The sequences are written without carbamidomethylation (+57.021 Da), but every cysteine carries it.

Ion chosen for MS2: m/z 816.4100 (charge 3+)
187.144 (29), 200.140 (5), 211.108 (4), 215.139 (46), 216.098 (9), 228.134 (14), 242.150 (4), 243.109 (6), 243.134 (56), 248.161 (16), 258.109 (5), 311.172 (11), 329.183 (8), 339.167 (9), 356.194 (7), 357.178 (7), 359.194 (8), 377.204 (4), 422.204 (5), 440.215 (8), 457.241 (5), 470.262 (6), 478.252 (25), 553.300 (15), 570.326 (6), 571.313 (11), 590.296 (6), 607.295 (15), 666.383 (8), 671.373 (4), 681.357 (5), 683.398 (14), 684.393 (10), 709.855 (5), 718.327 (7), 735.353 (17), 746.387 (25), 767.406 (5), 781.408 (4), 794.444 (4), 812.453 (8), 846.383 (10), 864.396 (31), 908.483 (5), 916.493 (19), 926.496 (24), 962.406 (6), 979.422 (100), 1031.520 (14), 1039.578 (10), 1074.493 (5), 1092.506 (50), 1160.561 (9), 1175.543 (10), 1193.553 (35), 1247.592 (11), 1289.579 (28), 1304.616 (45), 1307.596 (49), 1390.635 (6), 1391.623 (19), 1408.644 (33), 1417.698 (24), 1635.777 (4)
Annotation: 248.161: y(2) | 377.204: y(3) | 478.252: y(4) | 607.295: y(5) | 735.353: y(6) | 864.396: y(7) | 979.422: y(8) | 1092.506: y(9) | 1193.553: y(10) | 1307.596: y(11) | 1408.644: y(12) | 1635.777: y(14) | 243.134: b(2) | 470.262: b(4) | 571.313: b(5) | 684.393: b(6) | 812.453: b(7) | 926.496: b(8) | 1039.578: b(9) | 359.194: y(3)-18 | 718.327: y(6)-17 | 846.383: y(7)-18 | 1074.493: y(9)-18 | 1175.543: y(10)-18 | 1289.579: y(11)-18 | 1390.635: y(12)-18 | 1391.623: y(12)-17 | 553.300: b(5)-18 | 666.383: b(6)-18 | 794.444: b(7)-18 | 908.483: b(8)-18 | 215.139: a(2) | 200.140: int. VQ-28 | 216.098: int. TN | 228.134: int. VQ | 242.150: int. LQ | 243.109: int. QN | 258.109: int. EQ | 311.172: int. VQT-18 | 329.183: int. VQT | 339.167: int. EVQ-18 | 356.194: int. LQN | 357.178: int. EVQ | 457.241: int. TLQN
What it could be:
1. IEVQTLQNLTNTLDEQETETK	0.99
Mods: none
Chemical formula: C102H171N27O42
Calculated monoisotopic mass: 2446.2075 Da
Error: +0.3 ppm
Bond coverage: 17 of 20
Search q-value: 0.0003
Taxon: Saccharomyces cerevisiae
Measured neutral mass: 2446.208 Da
Residues whose order the peaks leave open: I1-E2, V3-Q4, T20-K21

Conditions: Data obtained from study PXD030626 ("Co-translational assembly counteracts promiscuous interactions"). Source species: Saccharomyces cerevisiae. The study asks whether structural motifs in yeast nucleoporins drive co-translational assembly of nuclear pore subcomplexes. Quantitative mass spectrometry of StrepII-tagged Nsp1 pull-downs compared complex composition between Nup57 wild-type and Nup57 mutant strains (alpha-beta domain deletion and CCS1 chimeras with Nup82). Sample details: material: affinity pull-down eluate. Peptides were produced with trypsin as the protease. Instrument = Orbitrap Fusion Lumos. Multiply charged fragments may be listed at their singly charged m/z, since the data were charge-deconvoluted.